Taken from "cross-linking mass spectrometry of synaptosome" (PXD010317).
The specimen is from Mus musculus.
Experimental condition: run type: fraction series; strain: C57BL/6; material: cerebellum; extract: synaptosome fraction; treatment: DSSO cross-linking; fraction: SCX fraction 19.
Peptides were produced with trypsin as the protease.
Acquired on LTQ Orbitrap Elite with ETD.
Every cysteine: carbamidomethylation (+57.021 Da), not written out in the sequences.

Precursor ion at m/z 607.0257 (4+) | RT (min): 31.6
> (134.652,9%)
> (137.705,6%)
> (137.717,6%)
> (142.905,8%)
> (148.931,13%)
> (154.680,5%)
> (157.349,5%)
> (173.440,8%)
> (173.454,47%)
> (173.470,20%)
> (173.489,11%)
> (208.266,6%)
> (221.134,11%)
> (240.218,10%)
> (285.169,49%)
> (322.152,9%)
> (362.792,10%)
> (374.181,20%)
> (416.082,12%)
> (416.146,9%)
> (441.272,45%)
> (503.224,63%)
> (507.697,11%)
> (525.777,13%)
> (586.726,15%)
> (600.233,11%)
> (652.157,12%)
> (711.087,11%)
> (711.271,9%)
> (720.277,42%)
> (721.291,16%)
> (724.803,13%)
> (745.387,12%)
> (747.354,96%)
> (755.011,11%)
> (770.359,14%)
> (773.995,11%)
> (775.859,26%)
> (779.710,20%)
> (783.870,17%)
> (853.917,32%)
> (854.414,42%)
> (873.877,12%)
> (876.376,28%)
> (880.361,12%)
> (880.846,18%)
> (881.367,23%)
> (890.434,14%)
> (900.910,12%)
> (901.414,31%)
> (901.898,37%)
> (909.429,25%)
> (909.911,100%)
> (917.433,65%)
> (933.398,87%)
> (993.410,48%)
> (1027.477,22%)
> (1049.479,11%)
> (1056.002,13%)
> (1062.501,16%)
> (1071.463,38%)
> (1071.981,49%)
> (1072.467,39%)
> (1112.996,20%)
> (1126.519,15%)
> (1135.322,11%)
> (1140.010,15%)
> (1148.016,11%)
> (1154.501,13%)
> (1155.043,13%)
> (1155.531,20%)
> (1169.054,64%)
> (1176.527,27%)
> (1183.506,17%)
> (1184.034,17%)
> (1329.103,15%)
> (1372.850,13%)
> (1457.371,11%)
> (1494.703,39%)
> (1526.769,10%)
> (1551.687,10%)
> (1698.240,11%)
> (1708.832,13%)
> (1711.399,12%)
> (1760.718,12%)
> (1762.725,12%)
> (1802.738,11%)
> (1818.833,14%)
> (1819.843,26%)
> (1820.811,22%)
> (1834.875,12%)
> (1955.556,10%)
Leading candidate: GGANGECGRGEPQCSPEGPARGPK [probable]
Calculated mass: 2424.0659 Da
Bond coverage: 10 of 23
From protein: Potassium/sodium hyperpolarization-activated cyclic nucleotide-gated channel 2 (Hcn2, O88703)
Residues: 76-99
Peak identities: z3 = 285.169 | z4 = 441.272 | z14²⁺ = 747.354 | z15²⁺ = 775.859 | z16²⁺ = 853.917 | z22²⁺ = 1148.016 | z23²⁺ = 1176.527 | c5 = 374.181 | c6 = 503.224 | c8 = 720.277 | c9 = 876.376 | c10 = 933.398 | c17 = 1760.718 | c20²⁺ = 993.410 | c21²⁺ = 1071.463 | z14+H = 1494.703 | z16²⁺ iso1 = 854.414